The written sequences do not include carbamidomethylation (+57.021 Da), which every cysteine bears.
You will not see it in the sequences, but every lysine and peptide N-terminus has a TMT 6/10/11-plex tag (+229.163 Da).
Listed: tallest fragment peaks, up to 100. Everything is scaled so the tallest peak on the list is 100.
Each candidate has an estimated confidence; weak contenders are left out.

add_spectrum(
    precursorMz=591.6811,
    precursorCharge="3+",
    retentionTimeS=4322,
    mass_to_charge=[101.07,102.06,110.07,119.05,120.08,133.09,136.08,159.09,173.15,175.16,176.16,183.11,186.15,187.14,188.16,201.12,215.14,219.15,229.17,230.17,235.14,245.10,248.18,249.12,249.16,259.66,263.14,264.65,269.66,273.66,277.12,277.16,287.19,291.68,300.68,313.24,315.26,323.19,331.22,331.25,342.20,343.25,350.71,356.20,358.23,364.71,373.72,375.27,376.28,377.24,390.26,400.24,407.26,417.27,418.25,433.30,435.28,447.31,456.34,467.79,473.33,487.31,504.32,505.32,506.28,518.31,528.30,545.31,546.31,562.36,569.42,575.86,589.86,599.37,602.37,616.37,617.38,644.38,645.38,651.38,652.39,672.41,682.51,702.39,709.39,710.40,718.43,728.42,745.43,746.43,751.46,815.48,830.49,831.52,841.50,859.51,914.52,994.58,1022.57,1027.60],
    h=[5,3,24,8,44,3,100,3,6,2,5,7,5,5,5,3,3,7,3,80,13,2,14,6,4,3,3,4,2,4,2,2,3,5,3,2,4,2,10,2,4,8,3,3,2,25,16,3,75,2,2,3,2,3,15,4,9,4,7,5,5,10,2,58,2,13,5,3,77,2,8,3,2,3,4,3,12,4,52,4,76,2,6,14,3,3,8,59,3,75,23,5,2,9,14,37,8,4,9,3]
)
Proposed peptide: TSQVTLYVFEK
Conf.: secure
Calculated monoisotopic mass: 1772.0126 Da
Precursor mass error: +5.0 ppm
Backbone bonds with an ion: 10 of 10
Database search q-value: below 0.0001
Residues the ladder does not order: none
Ions assigned:
136.08 imm. Y
230.17 whole tag
546.31 b(3)
652.39 y(3)
746.43 b(5)
376.28 y(1)
728.42 b(5)-H2O
505.32 y(2)
645.38 b(4)
120.08 imm. F
859.51 b(6)
751.46 y(4)
418.25 b(2)
841.50 b(6)-H2O
235.14 internal YV-CO
518.31 a(3)
617.38 a(4)
331.22 b(1)
487.31 y(2)-H2O
831.52 a(6)
1022.57 b(7)
718.43 a(5)
914.52 y(5)
183.11 internal VT-H2O
249.12 internal FE-CO
528.30 b(3)-H2O
187.14 internal TL-CO
101.07 imm. Q
994.58 a(7)
249.16 internal LY-CO
1027.60 y(6)
263.14 internal YV
400.24 b(2)-H2O
215.14 internal TL
102.06 imm. E
201.12 internal VT
277.16 internal LY
390.26 a(2)
277.12 internal FE

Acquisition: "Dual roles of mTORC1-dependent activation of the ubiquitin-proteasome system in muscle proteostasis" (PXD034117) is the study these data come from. Sample organism: Mus musculus. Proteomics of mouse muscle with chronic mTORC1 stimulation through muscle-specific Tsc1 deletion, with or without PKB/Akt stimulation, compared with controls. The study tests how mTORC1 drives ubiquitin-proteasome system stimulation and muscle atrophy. Conditions of this sample: material: skeletal muscle. Peptides were generated by digestion with trypsin. Data acquired on Q Exactive HF.